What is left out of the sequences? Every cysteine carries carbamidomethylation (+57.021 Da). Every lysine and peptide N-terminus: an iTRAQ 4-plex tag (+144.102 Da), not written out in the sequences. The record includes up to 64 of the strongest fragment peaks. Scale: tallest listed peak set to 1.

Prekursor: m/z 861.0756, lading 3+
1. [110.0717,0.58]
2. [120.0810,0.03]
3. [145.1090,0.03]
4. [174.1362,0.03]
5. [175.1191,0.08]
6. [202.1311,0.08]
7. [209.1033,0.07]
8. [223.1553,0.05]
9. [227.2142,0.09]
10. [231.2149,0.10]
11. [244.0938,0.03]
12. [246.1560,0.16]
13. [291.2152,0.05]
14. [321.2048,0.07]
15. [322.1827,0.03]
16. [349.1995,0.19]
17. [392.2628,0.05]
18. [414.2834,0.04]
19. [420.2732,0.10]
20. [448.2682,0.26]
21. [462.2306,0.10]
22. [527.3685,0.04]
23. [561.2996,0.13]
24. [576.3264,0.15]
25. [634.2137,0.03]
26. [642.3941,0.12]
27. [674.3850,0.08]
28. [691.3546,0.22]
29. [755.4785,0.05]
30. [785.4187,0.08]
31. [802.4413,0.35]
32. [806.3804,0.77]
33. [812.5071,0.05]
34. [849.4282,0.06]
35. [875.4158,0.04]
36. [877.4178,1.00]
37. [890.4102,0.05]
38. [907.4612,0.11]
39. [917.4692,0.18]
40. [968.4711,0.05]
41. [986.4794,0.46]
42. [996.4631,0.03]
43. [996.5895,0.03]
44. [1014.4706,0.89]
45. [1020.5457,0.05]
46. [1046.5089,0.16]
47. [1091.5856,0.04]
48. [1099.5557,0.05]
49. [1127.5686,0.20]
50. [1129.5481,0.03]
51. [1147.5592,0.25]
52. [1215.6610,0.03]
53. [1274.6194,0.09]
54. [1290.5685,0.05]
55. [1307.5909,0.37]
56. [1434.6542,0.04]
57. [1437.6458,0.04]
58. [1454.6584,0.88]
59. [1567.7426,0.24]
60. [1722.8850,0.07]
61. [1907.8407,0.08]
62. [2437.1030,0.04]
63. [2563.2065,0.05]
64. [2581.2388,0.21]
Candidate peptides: {"GFVQDDAHIFCTEDQIVSEAR": 0.99}
Theoretical neutral mass: 2580.2037 Da
Mass error: +0.5 ppm
Backbone bonds with an ion: 19 of 20
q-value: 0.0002
Source protein: Threonine--tRNA ligase (thrS, Q5F9U4)
Measured neutral mass: 2580.205 Da
Residues the ladder does not order: S18-E19
Assigned peaks: y1+ 175.1191; y2+ 246.1560; y4+ 462.2306; y5+ 561.2996; y6+ 674.3850; y7+ 802.4413; y8+ 917.4692; y9+ 1046.5089; y10+ 1147.5592; y11+ 1307.5909; y12+ 1454.6584; y13+ 1567.7426; b1+ 202.1311; b2+ 349.1995; b3+ 448.2682; b4+ 576.3264; b5+ 691.3546; b6+ 806.3804; b7+ 877.4178; b8+ 1014.4706; b9+ 1127.5686; b10+ 1274.6194; b11+ 1434.6542; b15+ 1907.8407; y7-NH3+ 785.4187; y10-H2O+ 1129.5481; y11-NH3+ 1290.5685; b8-H2O+ 996.4631; a1+ 174.1362; a2+ 321.2048; a3+ 420.2732; a7+ 849.4282; a8+ 986.4794; internal AH 209.1033; internal QD 244.0938; H immonium 110.0717; F immonium 120.0810; whole tag 145.1090
Another precursor seems to contribute: VIGIDLGTTNSCLAISENGQTK [z=3] - y1+ 291.2152; y2+ 392.2628; b3+ 414.2834; b4+ 527.3685; b5+ 642.3941; b6+ 755.4785; y7+ 907.4612; y8+ 1020.5457; y9+ 1091.5856

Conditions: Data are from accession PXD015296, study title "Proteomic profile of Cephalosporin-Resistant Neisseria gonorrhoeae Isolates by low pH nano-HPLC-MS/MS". Sample species: Neisseria gonorrhoeae. Experimental condition: material: cells; medium: GC agar; time: 20 h growth; extract: whole-cell lysate, tryptic peptides; itraq channels: reference strain ATCC 49226 (114) and three cephalosporin-resistant clinical isolates (115, 116, 117). The proteins underwent trypsin digestion. Instrument = Q Exactive.